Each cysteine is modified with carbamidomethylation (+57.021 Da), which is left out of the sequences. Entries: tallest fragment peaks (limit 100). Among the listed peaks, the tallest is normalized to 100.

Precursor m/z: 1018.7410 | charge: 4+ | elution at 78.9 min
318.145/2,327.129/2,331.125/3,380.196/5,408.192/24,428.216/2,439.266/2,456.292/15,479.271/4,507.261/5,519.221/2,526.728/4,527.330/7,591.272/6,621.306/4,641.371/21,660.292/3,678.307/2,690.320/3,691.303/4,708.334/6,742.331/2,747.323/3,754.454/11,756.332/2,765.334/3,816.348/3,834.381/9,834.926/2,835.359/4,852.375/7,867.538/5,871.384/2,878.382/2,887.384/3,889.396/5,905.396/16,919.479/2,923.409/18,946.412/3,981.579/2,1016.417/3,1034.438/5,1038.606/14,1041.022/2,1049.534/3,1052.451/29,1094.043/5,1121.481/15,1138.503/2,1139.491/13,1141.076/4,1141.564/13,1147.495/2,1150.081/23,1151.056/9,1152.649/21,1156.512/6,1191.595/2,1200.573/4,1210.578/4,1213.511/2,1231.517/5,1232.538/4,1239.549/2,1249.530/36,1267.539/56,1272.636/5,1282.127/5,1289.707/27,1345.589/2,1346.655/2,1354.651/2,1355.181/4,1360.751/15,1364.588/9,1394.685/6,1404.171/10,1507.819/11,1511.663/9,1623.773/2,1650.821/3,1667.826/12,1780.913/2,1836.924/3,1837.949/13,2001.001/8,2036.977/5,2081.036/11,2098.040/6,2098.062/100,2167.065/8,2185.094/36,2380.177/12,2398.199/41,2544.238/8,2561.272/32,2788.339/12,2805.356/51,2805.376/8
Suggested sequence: PYTAGTSSSAESQPFYVNSPYGICFAHNGNLINAPALR
Chance of being right: 40%
Close rivals: YPTAGTSSSAESQPFYVNSPYGICFAHNGNLINAPALR, probability 30%; none of these, probability 30%
The order of two neighbouring residues is in doubt.
Peak assignments, taking the likeliest candidate: 2098.062: y19 | 1267.539: b13 | 2398.199: y22 | 2185.094: y20 | 1249.530: b13-H2O | 2561.272: y23 | 1052.451: b11 | 1289.707: y12 | 408.192: internal PFY | 1150.081: y21^2 | 1152.649: y11 | 641.371: y6 | 923.409: b10 | 905.396: b10-H2O | 1360.751: y13 | 456.292: y4 | 1121.481: b12-H2O | 1038.606: y10 | 1837.949: y17 | 1139.491: b12 | 1141.564: y21-NH3^2 | 1667.826: y15 | 2788.339: y25-NH3 | 2380.177: y22-H2O | 1507.819: y14 | 2081.036: y19-NH3 | 754.454: y7 | 1364.588: b14 | 1511.663: b15 | 2805.376: y25 | 2167.065: y20-H2O | 2544.238: y23-NH3 | 2001.001: y18 | 852.375: b9 | 527.330: y5 | 591.272: b6 | 708.334: internal PFYVNS | 1394.685: y25-NH3^2 | 507.261: internal PFYV | 867.538: y8 | 1034.438: b11-H2O | 1272.636: y23-NH3^2 | 621.306: internal PFYVN | 1141.076: y21-H2O^2 | 747.323: b8-H2O | 1650.821: y15-NH3 | 1049.534: y19^2 | 660.292: b7-H2O | 765.334: b8 | 1354.651: y24^2 | 981.579: y9 | 318.145: internal PYG | 439.266: y4-NH3 | 1780.913: y16 | 1041.022: y19-NH3^2 | 1239.549: a13 | 678.307: b7 | 919.479: y17^2

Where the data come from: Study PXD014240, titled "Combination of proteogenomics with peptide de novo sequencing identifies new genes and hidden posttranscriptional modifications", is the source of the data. Sample from Sordaria macrospora. The sample: strain: R19027 (wild type); genotype: wild type; genome: PRJNA391581; material: mycelium; time: 7 days; medium: BMM liquid medium; method: trypsin digestion, pH 8. The proteins underwent trypsin digestion.